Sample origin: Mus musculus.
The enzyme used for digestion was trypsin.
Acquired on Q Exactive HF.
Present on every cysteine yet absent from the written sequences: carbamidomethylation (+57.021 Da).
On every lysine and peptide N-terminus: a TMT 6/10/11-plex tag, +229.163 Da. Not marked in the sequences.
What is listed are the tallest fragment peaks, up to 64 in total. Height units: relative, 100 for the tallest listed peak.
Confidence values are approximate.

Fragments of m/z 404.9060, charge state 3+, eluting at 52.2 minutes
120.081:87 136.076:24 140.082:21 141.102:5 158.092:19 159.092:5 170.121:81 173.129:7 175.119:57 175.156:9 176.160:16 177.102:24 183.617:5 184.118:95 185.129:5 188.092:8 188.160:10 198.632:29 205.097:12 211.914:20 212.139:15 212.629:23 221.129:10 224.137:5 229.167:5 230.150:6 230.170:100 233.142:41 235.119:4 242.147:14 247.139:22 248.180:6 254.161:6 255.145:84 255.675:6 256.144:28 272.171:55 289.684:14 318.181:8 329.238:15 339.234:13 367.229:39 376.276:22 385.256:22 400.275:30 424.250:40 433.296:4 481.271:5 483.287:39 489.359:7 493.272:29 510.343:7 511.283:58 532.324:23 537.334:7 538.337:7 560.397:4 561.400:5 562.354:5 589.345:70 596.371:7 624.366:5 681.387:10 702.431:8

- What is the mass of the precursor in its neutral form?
  That works out to 1211.696 Da: (m/z − 1.00728) × 3.

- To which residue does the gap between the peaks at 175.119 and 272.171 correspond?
  They sit 97.052 apart, and that matches proline (P) (residue mass 97.053).

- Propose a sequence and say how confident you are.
  HGSLGFLPR
Confidence: 99%

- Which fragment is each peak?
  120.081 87 F immonium
136.076 24 none
140.082 21 none
141.102 5 none
158.092 19 y1-NH3
159.092 5 none
170.121 81 none
173.129 7 none
175.119 57 y1
175.156 9 none
176.160 16 none
177.102 24 int GF-CO
183.617 5 none
184.118 95 b1^2+
185.129 5 none
188.092 8 none
188.160 10 none
198.632 29 none
205.097 12 int GF
211.914 20 none
212.139 15 none
212.629 23 b2^2+
221.129 10 none
224.137 5 none
229.167 5 none
230.150 6 none
230.170 100 tag ion
233.142 41 none
235.119 4 none
242.147 14 none
247.139 22 b3-H2O^2+
248.180 6 none
254.161 6 y2-H2O
255.145 84 y2-NH3
255.675 6 none
256.144 28 b3^2+
272.171 55 y2
289.684 14 none
318.181 8 int LGF
329.238 15 none
339.234 13 a1
367.229 39 b1
376.276 22 none
385.256 22 y3
400.275 30 none
424.250 40 b2
433.296 4 none
481.271 5 none
483.287 39 a3
489.359 7 none
493.272 29 b3-H2O
510.343 7 none
511.283 58 b3
532.324 23 y4
537.334 7 none
538.337 7 none
560.397 4 none
561.400 5 none
562.354 5 none
589.345 70 y5
596.371 7 a4
624.366 5 b4
681.387 10 b5
702.431 8 y6

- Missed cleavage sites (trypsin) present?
  No missed cleavages.